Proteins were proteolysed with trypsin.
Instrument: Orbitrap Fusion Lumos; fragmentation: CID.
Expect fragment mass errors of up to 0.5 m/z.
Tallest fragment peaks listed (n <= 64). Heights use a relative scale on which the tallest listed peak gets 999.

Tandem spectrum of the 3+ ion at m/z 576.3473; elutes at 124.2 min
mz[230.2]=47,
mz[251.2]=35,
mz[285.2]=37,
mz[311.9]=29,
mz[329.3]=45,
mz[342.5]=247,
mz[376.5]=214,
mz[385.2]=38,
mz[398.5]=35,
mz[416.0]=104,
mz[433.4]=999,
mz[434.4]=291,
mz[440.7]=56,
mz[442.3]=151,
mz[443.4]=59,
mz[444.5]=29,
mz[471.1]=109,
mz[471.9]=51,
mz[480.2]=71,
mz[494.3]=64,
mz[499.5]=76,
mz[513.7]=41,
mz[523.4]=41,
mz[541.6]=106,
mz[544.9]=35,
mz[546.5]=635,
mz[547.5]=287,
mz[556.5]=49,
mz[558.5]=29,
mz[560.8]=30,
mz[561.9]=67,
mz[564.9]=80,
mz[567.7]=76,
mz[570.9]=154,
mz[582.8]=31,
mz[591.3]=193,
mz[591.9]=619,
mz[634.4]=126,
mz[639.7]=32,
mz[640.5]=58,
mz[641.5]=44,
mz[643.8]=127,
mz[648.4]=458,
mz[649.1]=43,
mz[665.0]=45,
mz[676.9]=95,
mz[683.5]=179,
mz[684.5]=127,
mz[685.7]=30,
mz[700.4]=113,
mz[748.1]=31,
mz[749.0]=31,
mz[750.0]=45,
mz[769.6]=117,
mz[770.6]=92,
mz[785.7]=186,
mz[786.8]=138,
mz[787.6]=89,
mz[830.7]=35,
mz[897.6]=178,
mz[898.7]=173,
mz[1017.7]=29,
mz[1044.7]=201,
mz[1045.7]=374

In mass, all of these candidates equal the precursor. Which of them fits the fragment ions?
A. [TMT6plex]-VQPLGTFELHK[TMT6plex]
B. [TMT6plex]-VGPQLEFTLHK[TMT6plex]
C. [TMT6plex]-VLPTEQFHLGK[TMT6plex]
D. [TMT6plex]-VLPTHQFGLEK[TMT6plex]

C.

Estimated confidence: 99%
Annotation: 376.5 = y1 +K[TMT6plex] | 433.4 = y2 +G | 546.5 = y3 +L | 683.5 = y4 +H | 342.5 = y4++ | 830.7 = y5 +F | 416.0 = y5++ | 643.8 = y9++ | 329.3 = b1 +[TMT6plex]-V | 442.3 = b2 +L | 640.5 = b4 +PT | 769.6 = b5 +E | 897.6 = b6 +Q | 1044.7 = b7 +F | 591.3 = b8++ +H | 634.4 = y9-H2O++ | 434.4 = y2 isotope | 443.4 = b2 isotope | 547.5 = y3 isotope